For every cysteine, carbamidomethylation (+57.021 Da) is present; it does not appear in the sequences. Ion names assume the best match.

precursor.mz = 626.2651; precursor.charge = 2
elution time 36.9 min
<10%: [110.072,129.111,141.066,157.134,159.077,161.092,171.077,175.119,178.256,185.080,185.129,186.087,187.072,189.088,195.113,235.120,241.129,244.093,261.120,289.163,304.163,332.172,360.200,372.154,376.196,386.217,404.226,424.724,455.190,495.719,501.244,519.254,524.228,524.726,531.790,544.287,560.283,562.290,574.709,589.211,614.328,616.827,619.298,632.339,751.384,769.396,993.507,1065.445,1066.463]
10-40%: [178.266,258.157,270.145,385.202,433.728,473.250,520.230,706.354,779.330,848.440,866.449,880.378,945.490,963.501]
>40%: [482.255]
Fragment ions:
ion	m/z
y1 +R	175.12
y2 +N	289.16
y3 +A	360.20
y4 +C	520.23
y5 +V	619.30
y6 +C	779.33
y7 +T	880.38
b2 +N[+0.9840]A	187.07
b3 +G	244.09
b4 +Q	372.15
y8-18^2	495.72
y9-18^2	524.23
b5-18	455.19
a2	159.08
Interpretation: N[+0.9840]AGQTCVCANR
Match probability: 0.98
Elemental formula: C46H78N18O19S2
Mass error: +1.9 ppm
Explained intensity: 19%
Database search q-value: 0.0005
Order not fixed by the main ion series: N1-A2

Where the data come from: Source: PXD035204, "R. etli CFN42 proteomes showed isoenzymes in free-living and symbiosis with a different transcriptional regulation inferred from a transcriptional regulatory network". Taxonomy: Rhizobium etli CFN 42. Proteins were cut into peptides with trypsin. The fragmentation method was HCD, and the measurements were made on LTQ.